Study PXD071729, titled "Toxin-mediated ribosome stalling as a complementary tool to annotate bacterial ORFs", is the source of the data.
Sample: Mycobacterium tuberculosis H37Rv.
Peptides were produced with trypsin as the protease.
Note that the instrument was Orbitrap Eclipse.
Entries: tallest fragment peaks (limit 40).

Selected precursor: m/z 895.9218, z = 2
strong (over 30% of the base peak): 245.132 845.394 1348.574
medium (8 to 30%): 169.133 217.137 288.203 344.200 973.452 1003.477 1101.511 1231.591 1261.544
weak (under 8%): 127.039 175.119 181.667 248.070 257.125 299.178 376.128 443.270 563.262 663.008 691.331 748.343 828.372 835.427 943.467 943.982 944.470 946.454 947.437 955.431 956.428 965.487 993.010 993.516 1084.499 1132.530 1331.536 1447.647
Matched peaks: {"y(1)": 175.119, "a(2)": 217.137, "b(2)": 245.132, "SC[Carbamidomethyl] internal": 248.070, "QQ internal": 257.125, "y(2)": 288.203, "b(3)": 344.200, "SC[Carbamidomethyl]Q internal": 376.128, "b(4)": 443.270, "y(4)": 563.262, "y(6)": 748.343, "y(7)-17": 828.372, "y(7)": 845.394, "b(8)": 946.454, "y(8)-17": 956.428, "y(8)": 973.452, "y(9)": 1101.511, "y(10)": 1261.544, "y(11)-17": 1331.536, "y(11)": 1348.574, "y(12)": 1447.647}
Candidate: LMVVSC[Carbamidomethyl]QQPGQC[Carbamidomethyl]DIR, secure
Precursor error: +0.9 ppm; Matched intensity: 79%; Bond coverage: 11 of 14; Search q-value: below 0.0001; Protein match: Acyltransferase PapA3 (papA3, P9WIK5); Location: 69-83; Protein's organism: Mycobacterium tuberculosis